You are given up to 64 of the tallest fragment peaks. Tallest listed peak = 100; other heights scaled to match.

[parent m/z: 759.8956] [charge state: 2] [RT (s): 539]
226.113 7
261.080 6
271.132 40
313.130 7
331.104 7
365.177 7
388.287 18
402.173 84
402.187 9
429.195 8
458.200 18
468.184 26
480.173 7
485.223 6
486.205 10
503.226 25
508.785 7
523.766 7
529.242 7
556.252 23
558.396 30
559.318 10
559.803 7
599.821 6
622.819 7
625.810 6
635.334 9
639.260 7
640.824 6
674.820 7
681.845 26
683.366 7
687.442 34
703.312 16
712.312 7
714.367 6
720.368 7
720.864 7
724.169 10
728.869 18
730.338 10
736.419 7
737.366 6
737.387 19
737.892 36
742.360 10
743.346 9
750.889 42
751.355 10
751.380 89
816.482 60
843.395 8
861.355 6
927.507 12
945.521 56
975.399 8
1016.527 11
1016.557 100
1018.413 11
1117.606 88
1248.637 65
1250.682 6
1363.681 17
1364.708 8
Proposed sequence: [+57.0215]-VNMTAEEEGLLKK - high
Calculated monoisotopic mass: 1517.7759 Da
Error: +0.5 ppm
Bond coverage: 10 of 12
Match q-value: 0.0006
Protein's organism: Mus musculus
Precursor neutral mass: 1517.777 Da
Fragment annotation: 388.287 is y3+ | 402.187 is b3+ | 429.195 is int(EEGL) | 485.223 is b4-H2O+ | 486.205 is b4-NH3+ | 503.226 is b4+ | 508.785 is y9++ | 556.252 is b5-H2O+ | 558.396 is y5+ | 681.845 is y12++ | 687.442 is y6+ | 703.312 is b6+ | 750.889 is precursor-H2O++ | 751.380 is precursor-NH3++ | 816.482 is y7+ | 927.507 is y8-H2O+ | 945.521 is y8+ | 1016.557 is y9+ | 1018.413 is b9+ | 1117.606 is y10+ | 1248.637 is y11+

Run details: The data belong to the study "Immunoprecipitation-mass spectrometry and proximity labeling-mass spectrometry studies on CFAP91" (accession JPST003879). In terms of species, the sample is from Mus musculus. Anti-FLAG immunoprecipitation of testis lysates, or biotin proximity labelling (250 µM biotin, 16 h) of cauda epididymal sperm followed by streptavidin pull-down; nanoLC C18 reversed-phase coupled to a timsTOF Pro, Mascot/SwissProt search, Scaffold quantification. Recorded for this sample: method: nanoLC-MS/MS, timsTOF Pro. Proteins were digested with trypsin.